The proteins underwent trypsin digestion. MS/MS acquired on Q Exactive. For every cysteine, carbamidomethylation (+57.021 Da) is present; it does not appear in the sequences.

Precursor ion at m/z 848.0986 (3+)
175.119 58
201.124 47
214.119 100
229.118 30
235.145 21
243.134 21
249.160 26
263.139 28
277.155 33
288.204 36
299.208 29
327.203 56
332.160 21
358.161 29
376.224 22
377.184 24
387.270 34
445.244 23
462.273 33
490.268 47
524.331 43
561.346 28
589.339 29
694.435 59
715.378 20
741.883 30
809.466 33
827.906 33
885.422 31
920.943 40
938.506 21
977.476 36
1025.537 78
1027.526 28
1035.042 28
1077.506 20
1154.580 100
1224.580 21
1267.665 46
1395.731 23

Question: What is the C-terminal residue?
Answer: The residue is arginine (R).

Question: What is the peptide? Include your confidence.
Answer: GGVLYVLADGDSQIESEDGIHVIR
Confidence in the match: 99%

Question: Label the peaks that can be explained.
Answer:
- 175.12: y1
- 288.20: y2
- 387.27: y3
- 524.33: y4
- 694.44: y6
- 809.47: y7
- 938.51: y8
- 1025.54: y9
- 1154.58: y10
- 1267.67: y11
- 1395.73: y12
- 741.88: y13++
- 827.91: y15++
- 885.42: y16++
- 920.94: y17++
- 977.48: y18++
- 214.12: b3
- 327.20: b4
- 490.27: b5
- 589.34: b6
- 299.21: a4
- 462.27: a5
- 235.15: internal YV-CO
- 243.13: internal IE
- 249.16: internal LY-CO
- 263.14: internal YV
- 277.16: internal LY
- 376.22: internal VLY

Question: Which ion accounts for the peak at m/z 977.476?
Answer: m/z 977.476 corresponds to y18++, i.e. the last 18 residues (LADGDSQIESEDGIHVIR), charge 2+.